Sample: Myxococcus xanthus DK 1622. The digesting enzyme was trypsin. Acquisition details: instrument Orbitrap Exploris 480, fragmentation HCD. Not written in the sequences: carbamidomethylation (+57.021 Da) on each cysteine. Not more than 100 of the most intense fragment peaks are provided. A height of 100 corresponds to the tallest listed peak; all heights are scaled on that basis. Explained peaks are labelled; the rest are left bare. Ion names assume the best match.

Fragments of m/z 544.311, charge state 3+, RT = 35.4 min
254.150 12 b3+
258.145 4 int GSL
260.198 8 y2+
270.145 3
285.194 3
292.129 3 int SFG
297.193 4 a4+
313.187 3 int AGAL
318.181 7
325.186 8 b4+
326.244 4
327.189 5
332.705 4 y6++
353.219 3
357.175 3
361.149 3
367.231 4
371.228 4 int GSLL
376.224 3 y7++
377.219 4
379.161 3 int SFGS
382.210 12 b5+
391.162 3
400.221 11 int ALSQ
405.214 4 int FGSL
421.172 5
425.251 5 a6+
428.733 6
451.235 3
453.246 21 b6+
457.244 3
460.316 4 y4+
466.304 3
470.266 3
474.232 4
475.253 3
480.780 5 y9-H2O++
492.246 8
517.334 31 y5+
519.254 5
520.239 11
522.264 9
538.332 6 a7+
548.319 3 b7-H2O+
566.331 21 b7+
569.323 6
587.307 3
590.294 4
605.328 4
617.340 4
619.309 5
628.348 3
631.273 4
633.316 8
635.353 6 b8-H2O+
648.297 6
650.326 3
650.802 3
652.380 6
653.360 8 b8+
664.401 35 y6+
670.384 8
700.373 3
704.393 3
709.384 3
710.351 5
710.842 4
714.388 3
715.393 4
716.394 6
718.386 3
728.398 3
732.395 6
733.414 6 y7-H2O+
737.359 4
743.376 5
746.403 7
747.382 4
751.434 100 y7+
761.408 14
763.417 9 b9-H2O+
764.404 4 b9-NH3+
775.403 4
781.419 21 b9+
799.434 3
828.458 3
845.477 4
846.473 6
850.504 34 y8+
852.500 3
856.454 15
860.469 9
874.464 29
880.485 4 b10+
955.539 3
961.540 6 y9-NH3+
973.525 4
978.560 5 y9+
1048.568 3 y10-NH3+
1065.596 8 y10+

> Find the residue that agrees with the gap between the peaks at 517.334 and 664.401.
The separation is 147.067, consistent with phenylalanine (F) at residue mass 147.068.

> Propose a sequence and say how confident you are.
GPVAGALSQVSFGSLLK [very strong]